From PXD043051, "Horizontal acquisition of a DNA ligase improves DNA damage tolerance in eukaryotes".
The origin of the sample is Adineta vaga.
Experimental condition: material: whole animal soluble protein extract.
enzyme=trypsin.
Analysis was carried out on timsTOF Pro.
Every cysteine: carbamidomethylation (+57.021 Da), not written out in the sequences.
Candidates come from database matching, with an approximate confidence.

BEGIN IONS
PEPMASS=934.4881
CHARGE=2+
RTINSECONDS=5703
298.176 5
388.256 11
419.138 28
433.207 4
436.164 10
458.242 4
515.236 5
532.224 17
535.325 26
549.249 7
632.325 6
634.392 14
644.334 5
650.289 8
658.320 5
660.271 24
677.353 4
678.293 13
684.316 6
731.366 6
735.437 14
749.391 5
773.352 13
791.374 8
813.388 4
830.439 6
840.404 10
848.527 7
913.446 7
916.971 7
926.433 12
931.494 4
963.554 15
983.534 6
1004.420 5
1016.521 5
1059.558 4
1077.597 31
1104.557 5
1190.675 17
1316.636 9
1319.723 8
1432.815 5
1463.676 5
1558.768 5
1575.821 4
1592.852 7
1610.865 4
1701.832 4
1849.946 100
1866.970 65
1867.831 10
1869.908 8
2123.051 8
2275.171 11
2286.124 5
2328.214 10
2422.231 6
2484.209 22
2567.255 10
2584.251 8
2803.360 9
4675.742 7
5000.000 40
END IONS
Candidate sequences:
1. QFCLELNDLTVFLQK, 99%
Elemental formula: C85H134N20O25S
Calculated monoisotopic mass: 1866.9550 Da
Intensity explained: 32%
Cleavages seen: 11 of 14
Fragment annotation:
388.256,y3
419.138,b3-17
436.164,b3
532.224,b4-17
535.325,y4
549.249,b4
634.392,y5
678.293,b5
735.437,y6
791.374,b6
848.527,y7
963.554,y8
1077.597,y9
1190.675,y10
1319.723,y11
1432.815,y12
1575.821,y13-17
1592.852,y13
Likely also present: MFELELSWVGQLNDGK (2+, m/z 933.46): y4 433.207, b5 650.289, y7 731.366, y8 830.439, y9 1016.521